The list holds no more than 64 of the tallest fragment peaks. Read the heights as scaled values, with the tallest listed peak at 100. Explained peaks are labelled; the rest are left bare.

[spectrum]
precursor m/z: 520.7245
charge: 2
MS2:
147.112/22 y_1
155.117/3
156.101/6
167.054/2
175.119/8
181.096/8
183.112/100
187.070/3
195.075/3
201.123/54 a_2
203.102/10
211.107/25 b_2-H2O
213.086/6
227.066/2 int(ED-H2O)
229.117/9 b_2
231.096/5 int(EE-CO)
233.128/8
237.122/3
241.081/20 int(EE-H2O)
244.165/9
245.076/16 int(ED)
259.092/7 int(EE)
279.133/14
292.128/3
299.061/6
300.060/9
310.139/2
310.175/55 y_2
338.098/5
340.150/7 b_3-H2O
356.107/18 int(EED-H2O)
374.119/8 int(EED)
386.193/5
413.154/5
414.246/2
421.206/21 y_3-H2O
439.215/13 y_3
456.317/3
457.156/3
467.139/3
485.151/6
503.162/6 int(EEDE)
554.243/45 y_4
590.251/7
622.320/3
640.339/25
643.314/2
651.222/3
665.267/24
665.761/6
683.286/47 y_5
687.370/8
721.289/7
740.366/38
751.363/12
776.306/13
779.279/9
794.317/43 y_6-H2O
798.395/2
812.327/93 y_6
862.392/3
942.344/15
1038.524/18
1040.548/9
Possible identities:
- EVEEDEYK - almost certain
Molecular formula: C44H65N9O20 | Monoisotopic mass: 1039.4346 Da | Error: -0.1 ppm | Matched intensity: 54% | Protein match: Endoplasmin (HSP90B1, P14625) | Protein positions: 349-356 | Neutral mass: 1039.434 Da | Order not fixed by the main ion series: E1-V2

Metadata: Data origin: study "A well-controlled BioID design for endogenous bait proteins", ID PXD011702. The sample was prepared from Homo sapiens. HCT116 cells, doxorubicin 1 µM and biotin 50 µM for 24 h, RIPA lysis, streptavidin bead enrichment of biotinylated proteins, on-bead trypsin digestion, label-free LC-MS/MS on Q Exactive (HCD). Conditions of this sample: strain: HCT116; material: cells; treatment: doxorubicin and biotin; dose: doxorubicin 1 µM; biotin 50 µM; time: 24 h; medium: McCoy's 5A with dialyzed FBS; extract: streptavidin enrichment of biotinylated proteins. Digestion was done with trypsin. MS instrument: Q Exactive. Multiply charged fragments may be listed at their singly charged m/z, since the data were charge-deconvoluted.